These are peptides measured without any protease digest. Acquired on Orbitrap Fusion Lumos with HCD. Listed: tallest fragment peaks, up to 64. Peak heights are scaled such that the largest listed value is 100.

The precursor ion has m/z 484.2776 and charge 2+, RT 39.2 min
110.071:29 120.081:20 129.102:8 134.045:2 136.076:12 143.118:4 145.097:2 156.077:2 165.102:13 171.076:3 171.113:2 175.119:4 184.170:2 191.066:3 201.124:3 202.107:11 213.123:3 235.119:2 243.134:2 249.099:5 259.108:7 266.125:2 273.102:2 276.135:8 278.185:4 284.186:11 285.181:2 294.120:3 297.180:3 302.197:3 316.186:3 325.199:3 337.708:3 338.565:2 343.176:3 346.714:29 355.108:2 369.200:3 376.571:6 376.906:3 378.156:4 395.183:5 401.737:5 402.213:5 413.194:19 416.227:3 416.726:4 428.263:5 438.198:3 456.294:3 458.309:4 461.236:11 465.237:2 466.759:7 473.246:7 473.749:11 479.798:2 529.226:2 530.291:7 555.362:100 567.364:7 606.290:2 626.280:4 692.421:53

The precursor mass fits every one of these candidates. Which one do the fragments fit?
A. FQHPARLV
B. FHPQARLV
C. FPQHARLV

A (FQHPARLV). The b and y ion matches total 8 for A, 2 for B and 2 for C.

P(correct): 95%
Explained peaks: 110.07 immonium H, 120.08 immonium F, 235.12 int HP, 259.11 b2-NH3, 266.13 int QH, 276.14 b2, 278.19 y5(2+), 325.20 int PAR, 346.71 y6(2+), 369.20 b6(2+), 395.18 b3-H2O, 413.19 b3, 458.31 y4, 555.36 y5, 692.42 y6